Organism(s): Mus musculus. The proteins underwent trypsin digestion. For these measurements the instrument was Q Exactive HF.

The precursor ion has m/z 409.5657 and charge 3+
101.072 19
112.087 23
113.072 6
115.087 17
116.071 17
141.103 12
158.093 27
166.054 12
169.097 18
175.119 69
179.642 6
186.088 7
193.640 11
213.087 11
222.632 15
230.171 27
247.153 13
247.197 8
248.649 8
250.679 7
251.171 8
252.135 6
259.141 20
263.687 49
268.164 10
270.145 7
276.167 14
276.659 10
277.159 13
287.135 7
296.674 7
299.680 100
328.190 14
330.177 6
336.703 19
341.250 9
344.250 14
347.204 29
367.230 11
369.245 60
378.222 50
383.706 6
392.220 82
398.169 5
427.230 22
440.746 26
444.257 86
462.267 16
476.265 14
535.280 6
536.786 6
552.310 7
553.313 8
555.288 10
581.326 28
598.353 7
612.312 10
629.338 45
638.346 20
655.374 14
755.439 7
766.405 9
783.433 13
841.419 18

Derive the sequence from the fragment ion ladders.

With m/z 409.5657 and charge 3+, the precursor has a neutral mass of 1225.675 Da.

y ions, from the C-terminus, starting at water plus a proton (19.018):
y1 175.119: +156.101 = R
y2 276.167: +101.048 = T
y3 347.204: +71.037 = A
y4 444.257: +97.053 = P
y6 629.338: +185.081 = a gap that fits A + N, or G + Q (order open)
y8 841.419: +212.081 = a gap that fits D + P (order open)
From: last y ion; to: whole peptide (MH+); difference: 385.26 = R with the terminal +229.16

Here is the b series, read from the N-terminus and starting from a proton (1.007):
b? 598.353: +597.346 = a gap of unknown composition
b? 655.374: +57.021 = G
b? 783.433: +128.059 = Q

Putting the steps together: (tmt)-R(212.081 Da)GQPATR. This is not a full sequence.

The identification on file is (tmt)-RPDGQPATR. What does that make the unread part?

- PD: calculated 212.080, observed 212.081
Its calculated mass is 1225.673 Da, and the precursor gives 1225.675.

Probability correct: 0.99
Fragment ions:
* 101.072 = Imm-Q
* 112.087 = Imm-R-NH3
* 141.103 = int PA-CO
* 158.093 = y1-NH3
* 169.097 = int PA
* 175.119 = y1
* 186.088 = int GQ
* 193.640 = b1(2+)
* 213.087 = int PD
* 222.632 = y4(2+)
* 230.171 = cleaved tag
* 252.135 = int PAT-H2O
* 259.141 = y2-NH3
* 270.145 = int PAT
* 276.167 = y2
* 299.680 = b3(2+)
* 328.190 = b4(2+)
* 330.177 = y3-NH3
* 347.204 = y3
* 383.706 = b5-NH3(2+)
* 392.220 = b5(2+)
* 398.169 = int PDGQ
* 427.230 = y4-NH3
* 440.746 = b6(2+)
* 444.257 = y4
* 476.265 = b7(2+)
* 555.288 = y5-NH3
* 581.326 = b3-NH3
* 598.353 = b3
* 612.312 = y6-NH3
* 629.338 = y6
* 638.346 = b4-NH3
* 655.374 = b4
* 755.439 = a5
* 766.405 = b5-NH3
* 783.433 = b5
* 841.419 = y8